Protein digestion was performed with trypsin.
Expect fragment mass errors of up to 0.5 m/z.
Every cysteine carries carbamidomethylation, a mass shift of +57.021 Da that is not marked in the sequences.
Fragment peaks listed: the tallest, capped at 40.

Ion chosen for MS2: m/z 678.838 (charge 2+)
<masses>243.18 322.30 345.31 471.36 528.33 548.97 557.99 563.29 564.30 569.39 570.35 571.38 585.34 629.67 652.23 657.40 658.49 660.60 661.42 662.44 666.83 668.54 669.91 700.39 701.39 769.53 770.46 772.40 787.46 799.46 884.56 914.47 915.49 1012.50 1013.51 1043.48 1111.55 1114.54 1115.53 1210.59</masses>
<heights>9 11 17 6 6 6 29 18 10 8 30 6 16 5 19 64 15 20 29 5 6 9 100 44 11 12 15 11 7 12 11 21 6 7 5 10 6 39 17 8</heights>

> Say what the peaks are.
y5 = 471.36, y6 = 528.33, y7 = 585.34, y8 = 700.39, y9 = 799.46, y10 = 914.47, y11 = 1043.48, y12 = 1114.54, y12^2 = 557.99, b2 = 243.18, b6 = 657.40, b7 = 772.40, b12 = 1111.55, b13 = 1210.59, y12-H2O^2 = 548.97, a11 = 1012.50, precursor-H2O^2 = 669.91, b6+i = 658.49, y8+i = 701.39, y10+i = 915.49, y12+i = 1115.53

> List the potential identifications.
IEAEDVDGGPGAVK - 0.99

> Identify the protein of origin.
Neural-cadherin (CGI_10008293, K1QYV9), residues 396 to 409.

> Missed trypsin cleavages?
Zero missed sites.

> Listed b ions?
b2, b6, b7, b12 and b13.

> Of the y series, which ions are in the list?
y5, y6, y7, y8, y9, y10, y11 and y12.